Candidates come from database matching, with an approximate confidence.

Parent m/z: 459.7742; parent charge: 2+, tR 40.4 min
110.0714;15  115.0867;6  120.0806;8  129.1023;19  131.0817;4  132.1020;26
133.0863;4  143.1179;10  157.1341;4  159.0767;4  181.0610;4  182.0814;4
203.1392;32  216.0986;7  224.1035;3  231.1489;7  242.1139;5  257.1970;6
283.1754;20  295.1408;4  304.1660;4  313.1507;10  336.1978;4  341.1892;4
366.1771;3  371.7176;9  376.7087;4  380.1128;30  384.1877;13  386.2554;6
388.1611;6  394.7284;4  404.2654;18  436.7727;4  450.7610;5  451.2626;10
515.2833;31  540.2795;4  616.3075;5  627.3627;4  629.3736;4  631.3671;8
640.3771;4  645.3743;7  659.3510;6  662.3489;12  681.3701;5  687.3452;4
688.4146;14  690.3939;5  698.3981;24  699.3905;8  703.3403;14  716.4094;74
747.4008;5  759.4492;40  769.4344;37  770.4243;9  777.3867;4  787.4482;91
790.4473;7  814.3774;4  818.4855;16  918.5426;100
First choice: KKFPGSAAL
Assignment confidence: very high, 99%
Elemental formula: C43H71N11O11; Theoretical neutral mass: 917.5335 Da; Mass error: +0.4 ppm; Explained intensity: 69%; From protein: Death-inducer obliterator 1 (DIDO1, Q9BTC0); Organism: Homo sapiens; Measured neutral mass: 917.534 Da; Order not shown by the fragments: P4-S6
Peak labels: 120.0806 (imm(F)) | 131.0817 (internal SA-CO) | 132.1020 (y1) | 159.0767 (internal SA) | 203.1392 (y2) | 216.0986 (internal GSA) | 224.1035 (internal PGS-H2O) | 242.1139 (internal PGS) | 257.1970 (b2) | 313.1507 (internal PGSA) | 384.1877 (internal PGSAA) | 386.2554 (b3-H2O) | 404.2654 (b3) | 451.2626 (precursor-NH3++) | 515.2833 (y6) | 627.3627 (b6-H2O) | 645.3743 (b6) | 662.3489 (y7) | 688.4146 (a7) | 698.3981 (b7-H2O) | 716.4094 (b7) | 759.4492 (a8) | 769.4344 (b8-H2O) | 770.4243 (b8-NH3) | 787.4482 (b8) | 790.4473 (y8) | 918.5426 (precursor)

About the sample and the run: This sample is of Homo sapiens origin. Sample details: material: primary tumor tissue (colon); clinical group: colorectal adenocarcinoma; extract: HLA class I peptides (W6/32 immunoprecipitation). Which protease was used? None; the peptides were measured undigested. Measurements were performed with Orbitrap Ascend as the instrument.